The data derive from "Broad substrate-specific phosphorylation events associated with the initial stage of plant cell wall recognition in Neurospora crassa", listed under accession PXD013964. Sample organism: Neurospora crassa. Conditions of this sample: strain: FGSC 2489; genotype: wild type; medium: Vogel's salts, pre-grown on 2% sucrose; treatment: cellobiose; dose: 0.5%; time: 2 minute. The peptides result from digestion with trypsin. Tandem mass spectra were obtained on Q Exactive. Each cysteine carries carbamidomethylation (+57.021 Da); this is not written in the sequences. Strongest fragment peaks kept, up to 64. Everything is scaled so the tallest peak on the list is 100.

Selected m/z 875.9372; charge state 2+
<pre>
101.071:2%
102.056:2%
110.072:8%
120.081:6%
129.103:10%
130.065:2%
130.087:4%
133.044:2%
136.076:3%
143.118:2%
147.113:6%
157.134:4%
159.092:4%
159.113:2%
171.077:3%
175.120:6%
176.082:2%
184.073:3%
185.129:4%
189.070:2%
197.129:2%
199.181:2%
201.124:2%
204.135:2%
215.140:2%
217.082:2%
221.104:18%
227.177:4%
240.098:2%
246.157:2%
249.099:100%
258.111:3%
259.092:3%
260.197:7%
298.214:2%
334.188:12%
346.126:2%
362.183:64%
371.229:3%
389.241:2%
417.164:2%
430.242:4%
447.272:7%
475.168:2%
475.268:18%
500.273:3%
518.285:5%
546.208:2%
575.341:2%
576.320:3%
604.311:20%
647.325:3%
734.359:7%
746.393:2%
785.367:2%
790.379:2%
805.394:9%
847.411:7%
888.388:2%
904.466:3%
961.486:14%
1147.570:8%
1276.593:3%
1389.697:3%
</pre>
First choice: (-17.03)-QHILEWGVASEEELK - 0.99
Calculated mass: 1749.8574 Da | Error: +1.4 ppm | Cleavages seen: 13 of 14 | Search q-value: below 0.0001 | Order not shown by the fragments: Q1-H2
Ion assignments:
ion	m/z
Imm-Q	101.071
Imm-E	102.056
Imm-H	110.072
y1-H2O	129.103
y1-NH3	130.087
y1	147.113
Imm-W	159.092
int(IL-CO)	199.181
int(SE)	217.082
a2	221.104
int(IL)	227.177
b2	249.099
int(EE)	259.092
y2	260.197
a3	334.188
int(SEE)	346.126
b3	362.183
y3-H2O	371.229
y3	389.241
int(ASEE)	417.164
a4	447.272
int(SEEE)	475.168
b4	475.268
y4-H2O	500.273
y4	518.285
a5	576.320
b5	604.311
y5	647.325
y6	734.359
y7	805.394
b7	847.411
y8	904.466
y9	961.486
y10	1147.570
y12	1389.697